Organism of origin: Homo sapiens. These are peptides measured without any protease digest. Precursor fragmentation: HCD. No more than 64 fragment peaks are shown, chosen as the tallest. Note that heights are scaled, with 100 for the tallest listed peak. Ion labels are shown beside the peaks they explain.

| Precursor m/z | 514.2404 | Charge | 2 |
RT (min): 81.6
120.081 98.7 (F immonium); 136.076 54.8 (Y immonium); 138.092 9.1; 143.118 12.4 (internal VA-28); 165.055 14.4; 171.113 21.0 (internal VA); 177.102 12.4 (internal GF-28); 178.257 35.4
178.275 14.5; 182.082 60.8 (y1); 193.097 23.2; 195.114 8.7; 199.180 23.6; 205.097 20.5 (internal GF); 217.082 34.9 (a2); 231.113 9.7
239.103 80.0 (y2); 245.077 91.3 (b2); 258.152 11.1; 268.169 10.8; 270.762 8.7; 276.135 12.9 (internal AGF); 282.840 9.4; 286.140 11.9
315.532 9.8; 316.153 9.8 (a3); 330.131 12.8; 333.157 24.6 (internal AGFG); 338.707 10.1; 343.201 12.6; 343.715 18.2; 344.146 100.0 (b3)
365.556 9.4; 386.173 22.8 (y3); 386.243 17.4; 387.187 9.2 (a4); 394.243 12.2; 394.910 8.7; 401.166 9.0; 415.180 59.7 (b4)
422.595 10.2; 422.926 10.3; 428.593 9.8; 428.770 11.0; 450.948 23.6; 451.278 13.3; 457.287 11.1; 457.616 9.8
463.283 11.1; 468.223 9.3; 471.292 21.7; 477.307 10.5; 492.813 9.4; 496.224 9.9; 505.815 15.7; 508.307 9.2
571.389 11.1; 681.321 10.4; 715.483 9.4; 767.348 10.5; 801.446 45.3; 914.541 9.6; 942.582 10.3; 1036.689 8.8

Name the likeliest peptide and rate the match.
DEVAVAGFGY (99%)

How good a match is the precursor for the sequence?
Error in ppm: +0.4 (calculated m/z 514.2402).

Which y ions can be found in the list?
y1, y2 and y3.

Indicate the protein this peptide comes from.
CMP-N-acetylneuraminate-beta-1,4-galactoside alpha-2,3-sialyltransferase (ST3GAL3, Q11203), residues 315 to 324.